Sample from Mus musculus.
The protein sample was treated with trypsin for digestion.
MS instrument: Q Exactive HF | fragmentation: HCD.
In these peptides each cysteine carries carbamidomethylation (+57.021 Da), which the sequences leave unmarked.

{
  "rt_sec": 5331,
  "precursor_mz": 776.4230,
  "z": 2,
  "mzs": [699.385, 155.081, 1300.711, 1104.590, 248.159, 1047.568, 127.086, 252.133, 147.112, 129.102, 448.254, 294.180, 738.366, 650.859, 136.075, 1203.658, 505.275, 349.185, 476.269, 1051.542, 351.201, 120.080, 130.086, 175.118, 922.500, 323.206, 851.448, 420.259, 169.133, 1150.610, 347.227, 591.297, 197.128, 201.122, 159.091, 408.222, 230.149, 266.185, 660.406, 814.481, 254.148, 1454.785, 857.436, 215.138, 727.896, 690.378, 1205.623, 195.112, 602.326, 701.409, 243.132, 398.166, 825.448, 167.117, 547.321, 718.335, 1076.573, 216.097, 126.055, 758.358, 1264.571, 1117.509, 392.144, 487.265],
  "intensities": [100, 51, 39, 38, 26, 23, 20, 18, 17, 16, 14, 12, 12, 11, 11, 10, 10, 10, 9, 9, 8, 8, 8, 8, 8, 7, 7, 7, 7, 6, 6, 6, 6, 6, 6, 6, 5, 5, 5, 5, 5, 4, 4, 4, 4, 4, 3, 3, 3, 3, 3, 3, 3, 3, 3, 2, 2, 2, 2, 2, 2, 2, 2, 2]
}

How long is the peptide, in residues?
Residue count: 15.

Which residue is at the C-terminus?
That is lysine (K).

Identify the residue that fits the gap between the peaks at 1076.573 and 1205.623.
It works out to 129.050, which fits glutamate (E) (residue mass 129.043).

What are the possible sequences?
* PGPPVGPVIFDEVTK [99%]

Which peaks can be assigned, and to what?
120.08,immonium F
127.09,a2
129.10,y1-H2O
130.09,y1-NH3
147.11,y1
155.08,b2
167.12,internal PP-CO
169.13,internal PV-CO
195.11,internal PP
197.13,internal PV
201.12,internal VT
230.15,y2-H2O
248.16,y2
252.13,b3
254.15,internal PVG
294.18,internal PPV
347.23,y3
349.19,b4
351.20,internal GPPV
392.14,internal FDE
420.26,a5
448.25,b5
476.27,y4
487.27,b6-H2O
505.28,b6
547.32,internal PPVGPV
591.30,y5
602.33,b7
650.86,y12 2+
690.38,y13-H2O 2+
699.39,y13 2+
727.90,y14 2+
738.37,y6
814.48,b9
851.45,y7
1047.57,y9
1076.57,b11
1104.59,y10
1203.66,y11
1205.62,b12
1300.71,y12
1454.79,y14

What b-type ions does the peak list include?
b2, b3, b4, b5, b6, b7, b9, b11 and b12.

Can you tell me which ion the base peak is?
Peak at m/z 699.385, assigned y13 2+: the last 13 residues (PPVGPVIFDEVTK), charge 2+.

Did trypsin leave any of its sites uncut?
None.

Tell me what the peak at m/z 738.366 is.
The signal at m/z 738.366 corresponds to y6, namely the last 6 residues (FDEVTK), charge 1+.